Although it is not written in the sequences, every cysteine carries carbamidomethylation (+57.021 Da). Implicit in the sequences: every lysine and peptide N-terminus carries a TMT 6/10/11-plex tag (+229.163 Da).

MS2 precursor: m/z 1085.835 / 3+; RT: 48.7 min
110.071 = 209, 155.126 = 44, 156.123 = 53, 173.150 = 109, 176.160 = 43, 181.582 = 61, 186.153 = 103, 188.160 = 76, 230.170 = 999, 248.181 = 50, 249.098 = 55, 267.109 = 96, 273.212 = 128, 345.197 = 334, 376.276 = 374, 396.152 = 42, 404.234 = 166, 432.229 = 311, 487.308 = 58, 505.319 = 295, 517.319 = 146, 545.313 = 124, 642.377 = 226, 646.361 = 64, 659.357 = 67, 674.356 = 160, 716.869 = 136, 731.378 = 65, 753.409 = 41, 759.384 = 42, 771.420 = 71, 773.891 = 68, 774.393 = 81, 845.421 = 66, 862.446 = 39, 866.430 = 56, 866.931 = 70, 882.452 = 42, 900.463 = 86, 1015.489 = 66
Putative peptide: DSIEGNKDDNANIS(+79.97)NDDEEHEK 0.99
Monoisotopic mass: 3254.4821 Da; Bond coverage: 16 of 21; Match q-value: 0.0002; Protein: Protein transport protein SEC7, putative (PF3D7_1442900, Q8IL42); Organism: Plasmodium falciparum; Precursor neutral mass: 3254.483 Da
Peak annotations: cleaved tag 230.170; y_1 376.276; b_1 345.197; b_2 432.229; y_2 505.319; y_3 642.377; immonium H 110.071; a_2 404.234; b_4 674.356; a_3 517.319; b_9++ 716.869; b_3 545.313; EH internal 267.109; y_5 900.463; b_10++ isotope 774.393; y_4 771.420; b_12++ isotope 866.931; b_10++ 773.891; b_8++ 659.357; y_6 1015.489; b_6 845.421; b_5 731.378; a_4 646.361; y_2-H2O 487.308; b_12++ 866.430; EH-H2O internal 249.098; EEH internal 396.152; y_5-H2O 882.452; y_4-H2O 753.409

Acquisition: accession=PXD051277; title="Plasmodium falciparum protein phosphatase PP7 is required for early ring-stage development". The biological source of the sample is Plasmodium falciparum 3D7. The sample: strain: 3D7 DiCre PP7-HA:loxP; material: schizonts (saponin-lysed parasite pellet); medium: RPMI 1640 with Albumax II in human erythrocytes; extract: SMOAC phosphopeptide enrichment, basic reversed-phase fractionation; tmt channels: vehicle (DMSO) vs rapamycin-induced PP7 disruption, 5 each; fraction: fraction 4. Digestion: trypsin. Mass spectrometer Orbitrap Eclipse, fragmentation HCD.